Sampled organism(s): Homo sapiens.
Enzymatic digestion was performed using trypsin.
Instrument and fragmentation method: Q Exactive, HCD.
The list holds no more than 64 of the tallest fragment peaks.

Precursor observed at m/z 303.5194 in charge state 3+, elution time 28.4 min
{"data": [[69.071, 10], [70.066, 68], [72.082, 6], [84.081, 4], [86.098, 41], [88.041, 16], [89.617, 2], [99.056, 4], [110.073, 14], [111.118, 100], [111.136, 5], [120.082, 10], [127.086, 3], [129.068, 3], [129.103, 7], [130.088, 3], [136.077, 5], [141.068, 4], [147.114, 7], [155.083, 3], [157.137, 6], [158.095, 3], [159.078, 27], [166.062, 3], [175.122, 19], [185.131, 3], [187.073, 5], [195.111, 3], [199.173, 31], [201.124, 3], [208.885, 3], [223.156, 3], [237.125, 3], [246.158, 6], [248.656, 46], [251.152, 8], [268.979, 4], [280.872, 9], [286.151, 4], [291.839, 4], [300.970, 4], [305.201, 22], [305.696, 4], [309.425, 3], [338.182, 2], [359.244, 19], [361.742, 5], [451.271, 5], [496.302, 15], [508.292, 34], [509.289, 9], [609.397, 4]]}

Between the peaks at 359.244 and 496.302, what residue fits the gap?
They sit 137.058 apart, and that matches histidine (H) (residue mass 137.059).

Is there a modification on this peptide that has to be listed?
No modification to report.

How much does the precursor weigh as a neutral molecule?
907.536 Da, from (m/z − 1.00728) × 3.

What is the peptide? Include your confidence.
DALLHLAR - 99%

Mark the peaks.
- y1, 175.122
- y2, 246.158
- y3, 359.244
- y4, 496.302
- y4^2+, 248.656
- y5, 609.397
- y5^2+, 305.201
- y6^2+, 361.742
- b2, 187.073
- y1-NH3, 158.095
- a1, 88.041
- a2, 159.078
- imm. L/I, 86.098
- imm. H, 110.073

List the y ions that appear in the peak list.
y1, y2, y3, y4, y5 and y6.

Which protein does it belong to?
Kinesin-like protein KIFC1 (KIFC1, Q9BW19), residues 514 to 521.

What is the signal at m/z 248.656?
m/z: 248.656 | Ion: y4^2+ | Description: the last 4 residues (HLAR), charge 2+

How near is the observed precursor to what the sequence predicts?
Theory gives m/z 303.5153; the error is then +13.6 ppm.